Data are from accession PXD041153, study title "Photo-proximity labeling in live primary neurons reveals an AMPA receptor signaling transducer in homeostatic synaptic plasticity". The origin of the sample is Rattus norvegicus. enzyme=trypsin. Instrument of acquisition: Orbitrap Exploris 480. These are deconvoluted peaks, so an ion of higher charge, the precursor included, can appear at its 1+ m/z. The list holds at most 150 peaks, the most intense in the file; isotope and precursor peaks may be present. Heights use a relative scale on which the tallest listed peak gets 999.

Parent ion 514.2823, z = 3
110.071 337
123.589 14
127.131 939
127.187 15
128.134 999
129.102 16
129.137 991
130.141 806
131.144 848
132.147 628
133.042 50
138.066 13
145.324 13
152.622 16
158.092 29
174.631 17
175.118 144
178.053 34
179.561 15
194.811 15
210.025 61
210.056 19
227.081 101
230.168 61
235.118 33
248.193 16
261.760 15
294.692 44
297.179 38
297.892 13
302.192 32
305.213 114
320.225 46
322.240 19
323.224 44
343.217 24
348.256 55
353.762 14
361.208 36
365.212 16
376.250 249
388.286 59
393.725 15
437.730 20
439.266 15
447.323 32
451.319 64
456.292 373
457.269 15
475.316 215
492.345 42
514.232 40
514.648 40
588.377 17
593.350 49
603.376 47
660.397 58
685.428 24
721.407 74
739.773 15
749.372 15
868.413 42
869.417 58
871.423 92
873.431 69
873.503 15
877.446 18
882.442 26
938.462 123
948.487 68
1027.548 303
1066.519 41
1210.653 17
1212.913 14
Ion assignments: 110.071 [imm H] | 127.131 [reporter] | 128.134 [reporter] | 129.137 [reporter] | 130.141 [reporter] | 131.144 [reporter] | 132.147 [reporter] | 133.042 [imm C(cam)] | 158.092 [y1-NH3] | 175.118 [y1] | 235.118 [internal-HP] | 297.179 [y5++] | 305.213 [whole tag] | 348.256 [a1] | 361.208 [y7++] | 376.250 [b1] | 439.266 [y4-NH3] | 447.323 [a2] | 456.292 [y4] | 475.316 [b2] | 593.350 [y5] | 603.376 [b3] | 660.397 [b4] | 721.407 [y7] | 877.446 [b6] | 938.462 [y9] | 948.487 [b7] | 1066.519 [y10]
Suggested sequence: [TMTpro]-AVQGC[Carbamidomethyl]GAHPALR
Confidence in the match: very strong, 99%
Modified residues: a TMTpro tag on the N-terminus and carbamidomethylation on C5
Error: -0.9 ppm
Explained intensity: 81%
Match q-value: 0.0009
Source protein: Neurofibromin (Nf1, P97526)
Residues: 450-461
Species: Rattus norvegicus
Observed mass: 1539.825 Da
Order taken from the database: P9-L11